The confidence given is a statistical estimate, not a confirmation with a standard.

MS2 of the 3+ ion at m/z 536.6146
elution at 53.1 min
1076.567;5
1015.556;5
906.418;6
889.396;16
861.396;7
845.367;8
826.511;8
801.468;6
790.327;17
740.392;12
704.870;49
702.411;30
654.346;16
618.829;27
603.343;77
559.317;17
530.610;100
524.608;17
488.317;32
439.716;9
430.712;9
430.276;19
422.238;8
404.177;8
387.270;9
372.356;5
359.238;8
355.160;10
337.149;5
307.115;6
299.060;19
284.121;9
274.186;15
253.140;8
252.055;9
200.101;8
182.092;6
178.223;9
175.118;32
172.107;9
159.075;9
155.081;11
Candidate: QATAAVENVVDTIVR plus a sodium ion in place of a proton (+21.982 Da), site not determined, highly likely
Protein: DNA-binding protein HupB (hup, Q9ZHC5); Position in protein: 20-34; Protein's organism: Mycolicibacterium smegmatis; Neutral mass: 1606.822 Da
Labelled peaks:
530.610  p-18^3
603.343  y5
704.870  y13^2
175.118  y1
488.317  y4
702.411  y6
618.829  y11^2
790.327  b8-17
889.396  b9-17
654.346  y12^2
274.186  y2
740.392  y14^2
355.160  b4-17
172.107  a2
284.121  b3-17
387.270  y3
200.101  b2
182.092  b2-18
906.418  b9

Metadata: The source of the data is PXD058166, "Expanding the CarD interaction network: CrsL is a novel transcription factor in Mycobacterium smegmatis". The sample is from Mycolicibacterium smegmatis. The sample: material: cells; genotype: CarD-FLAG; treatment: anhydrotetracycline induction; dose: 1 ng/mL anhydrotetracycline; time: exponential phase (6 h); medium: Middlebrook 7H9 with 0.2% glycerol and 0.05% Tween 80; extract: anti-FLAG immunoprecipitation eluate. Proteolytic enzyme: trypsin. Mass spectrometer Orbitrap Fusion Lumos, fragmentation HCD.